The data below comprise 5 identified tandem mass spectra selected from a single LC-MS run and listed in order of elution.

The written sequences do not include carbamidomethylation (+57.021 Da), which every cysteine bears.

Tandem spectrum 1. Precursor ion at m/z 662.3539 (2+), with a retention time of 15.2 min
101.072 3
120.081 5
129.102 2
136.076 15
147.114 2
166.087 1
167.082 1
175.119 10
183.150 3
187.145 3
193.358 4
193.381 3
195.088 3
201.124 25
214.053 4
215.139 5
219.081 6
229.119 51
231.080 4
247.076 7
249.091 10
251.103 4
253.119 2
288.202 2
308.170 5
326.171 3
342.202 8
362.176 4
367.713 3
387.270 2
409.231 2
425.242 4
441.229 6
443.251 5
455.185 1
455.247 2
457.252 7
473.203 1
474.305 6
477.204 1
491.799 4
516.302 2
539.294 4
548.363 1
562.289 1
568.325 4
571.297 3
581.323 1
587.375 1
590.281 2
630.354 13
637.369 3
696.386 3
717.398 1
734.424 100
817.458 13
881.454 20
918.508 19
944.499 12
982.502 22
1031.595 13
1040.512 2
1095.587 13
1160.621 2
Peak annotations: 136.076 = Imm-Y, 175.119 = y1, 187.145 = int. LT-CO, 201.124 = a2, 215.139 = int. LT, 229.119 = b2, 231.080 = int. TM[+15.9949]-H2O, 249.091 = int. TM[+15.9949], 251.103 = int. YS, 288.202 = y2, 342.202 = b3, 362.176 = int. LTM[+15.9949], 367.713 = y6++, 387.270 = y3, 409.231 = y7-CH4SO++, 425.242 = b4-H2O, 441.229 = y7++, 443.251 = b4, 474.305 = y4, 539.294 = y9-H2O++, 562.289 = a5, 590.281 = b5, 630.354 = precursor-CH4SO++, 637.369 = y5, 717.398 = y6-NH3, 734.424 = y6, 817.458 = y7-CH4SO, 881.454 = y7, 918.508 = y8-CH4SO, 982.502 = y8, 1031.595 = y9-CH4SO, 1095.587 = y9
Potential peptides:
1) VELTM[+15.9949]PYSVIR	99%
Order taken from the database: V1-E2

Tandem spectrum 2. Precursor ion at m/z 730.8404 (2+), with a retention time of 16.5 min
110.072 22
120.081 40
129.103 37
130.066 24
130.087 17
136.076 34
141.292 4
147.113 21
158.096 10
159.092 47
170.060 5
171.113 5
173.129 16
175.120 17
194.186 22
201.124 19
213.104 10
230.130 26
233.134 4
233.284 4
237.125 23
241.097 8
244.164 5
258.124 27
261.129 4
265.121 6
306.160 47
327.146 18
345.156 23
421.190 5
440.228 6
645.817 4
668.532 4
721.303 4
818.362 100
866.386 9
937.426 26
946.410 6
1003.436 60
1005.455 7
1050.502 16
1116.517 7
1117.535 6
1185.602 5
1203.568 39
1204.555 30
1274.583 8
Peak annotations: 159.092 = Imm-W, 171.113 = int. LG, 173.129 = int. SL-CO, 175.120 = y1, 201.124 = int. SL, 230.130 = a2, 258.124 = b2, 306.160 = y2, 327.146 = b3-H2O, 345.156 = b3, 421.190 = y3, 440.228 = b4-H2O, 721.303 = y5, 818.362 = y6, 946.410 = y7, 1003.436 = y8, 1116.517 = y9, 1203.568 = y10, 1274.583 = y11
Potential peptides:
1) WASLGQPNWDMR	99%
Organism: Homo sapiens | Order taken from the database: N8-W9

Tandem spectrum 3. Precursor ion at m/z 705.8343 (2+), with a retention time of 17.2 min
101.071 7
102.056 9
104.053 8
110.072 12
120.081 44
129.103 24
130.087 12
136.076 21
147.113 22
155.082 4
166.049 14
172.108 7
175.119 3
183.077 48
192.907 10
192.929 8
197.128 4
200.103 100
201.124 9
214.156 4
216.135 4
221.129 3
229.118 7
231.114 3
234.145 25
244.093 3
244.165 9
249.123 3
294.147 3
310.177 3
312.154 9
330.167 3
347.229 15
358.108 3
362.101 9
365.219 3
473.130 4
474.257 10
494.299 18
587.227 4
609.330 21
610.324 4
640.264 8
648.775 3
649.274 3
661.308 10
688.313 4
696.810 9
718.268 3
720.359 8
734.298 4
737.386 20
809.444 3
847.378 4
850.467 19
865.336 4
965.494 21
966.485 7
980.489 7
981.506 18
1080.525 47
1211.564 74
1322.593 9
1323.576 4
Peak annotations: 101.071 = Imm-Q, 104.053 = Imm-M, 120.081 = Imm-F, 129.103 = y1-H2O, 130.087 = y1-NH3, 147.113 = y1, 172.108 = a2, 183.077 = b2-NH3, 200.103 = b2, 201.124 = int. LS, 216.135 = y2-H2O, 229.118 = int. DL, 234.145 = y2, 244.093 = int. QD, 347.229 = y3, 362.101 = int. MDD, 494.299 = y4, 609.330 = y5, 661.308 = y11-H2O++, 720.359 = y6-NH3, 737.386 = y6, 850.467 = y7, 965.494 = y8, 1080.525 = y9, 1211.564 = y10, 1322.593 = y11-NH3
Potential peptides:
1) AQMDDLQDFLSK	99%
Organism: Homo sapiens | Order taken from the database: A1-Q2

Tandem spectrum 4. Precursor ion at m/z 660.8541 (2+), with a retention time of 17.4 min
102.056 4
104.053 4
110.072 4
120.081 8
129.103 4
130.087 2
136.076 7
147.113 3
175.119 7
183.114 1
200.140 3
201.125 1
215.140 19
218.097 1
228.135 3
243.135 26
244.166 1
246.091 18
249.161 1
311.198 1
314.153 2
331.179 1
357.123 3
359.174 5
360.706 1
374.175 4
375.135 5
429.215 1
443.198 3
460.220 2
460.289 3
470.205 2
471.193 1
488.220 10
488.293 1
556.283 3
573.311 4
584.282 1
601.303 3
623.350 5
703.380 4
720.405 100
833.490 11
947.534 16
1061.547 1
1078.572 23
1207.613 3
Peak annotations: 102.056 = Imm-E, 104.053 = Imm-M, 136.076 = Imm-Y, 175.119 = y1, 200.140 = int. NI-CO, 215.140 = a2, 218.097 = int. MN-CO, 228.135 = int. NI, 243.135 = b2, 246.091 = int. MN, 357.123 = int. EMN-H2O, 359.174 = int. MNI, 360.706 = y6++, 374.175 = b3, 375.135 = int. EMN, 460.220 = a4, 460.289 = y4, 470.205 = b4-H2O, 471.193 = b4-NH3, 488.220 = b4, 573.311 = a5, 584.282 = b5-NH3, 601.303 = b5, 623.350 = y5, 703.380 = y6-NH3, 720.405 = y6, 833.490 = y7, 947.534 = y8, 1061.547 = y9-NH3, 1078.572 = y9, 1207.613 = y10
Potential peptides:
1) LEMNIPYSVVR	99%
Organism: Homo sapiens | Order taken from the database: S8-V10

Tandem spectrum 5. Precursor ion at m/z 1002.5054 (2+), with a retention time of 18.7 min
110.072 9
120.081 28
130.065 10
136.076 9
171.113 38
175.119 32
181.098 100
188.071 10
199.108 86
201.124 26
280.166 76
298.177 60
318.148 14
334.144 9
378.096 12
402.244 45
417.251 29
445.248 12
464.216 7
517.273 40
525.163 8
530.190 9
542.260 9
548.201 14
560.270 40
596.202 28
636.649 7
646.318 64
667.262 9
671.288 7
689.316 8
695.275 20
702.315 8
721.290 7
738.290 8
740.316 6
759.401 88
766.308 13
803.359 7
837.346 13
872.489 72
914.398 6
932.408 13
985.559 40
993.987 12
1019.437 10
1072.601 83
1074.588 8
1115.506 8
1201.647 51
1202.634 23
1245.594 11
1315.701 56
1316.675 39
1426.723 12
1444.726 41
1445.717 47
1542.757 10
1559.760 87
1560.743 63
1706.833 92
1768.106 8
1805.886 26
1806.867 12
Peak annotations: 120.081 = Imm-F, 171.113 = a2, 175.119 = y1, 181.098 = b2-H2O, 199.108 = b2, 201.124 = int. TV, 280.166 = b3-H2O, 298.177 = b3, 402.244 = y3, 417.251 = a4, 445.248 = b4, 517.273 = y4, 542.260 = b5-H2O, 560.270 = b5, 646.318 = y5, 689.316 = b6, 759.401 = y6, 803.359 = b7, 872.489 = y7, 914.398 = b8-H2O, 932.408 = b8, 985.559 = y8, 993.987 = precursor-NH3++, 1019.437 = b9, 1072.601 = y9, 1115.506 = b10-NH3, 1201.647 = y10, 1245.594 = b11, 1315.701 = y11, 1426.723 = y12-H2O, 1444.726 = y12, 1445.717 = y12 13C, 1542.757 = y13-NH3, 1559.760 = y13, 1706.833 = y14, 1805.886 = y15
Potential peptides:
1) PTVFDENESLLLEDNIR	99%
Organism: Homo sapiens | Order taken from the database: P1-T2, N15-I16

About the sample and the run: The sample derives from Homo sapiens. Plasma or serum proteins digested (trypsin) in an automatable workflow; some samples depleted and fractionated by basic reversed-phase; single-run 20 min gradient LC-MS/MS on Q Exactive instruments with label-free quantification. Sample conditions: material: serum. Fragment ions were generated by HCD.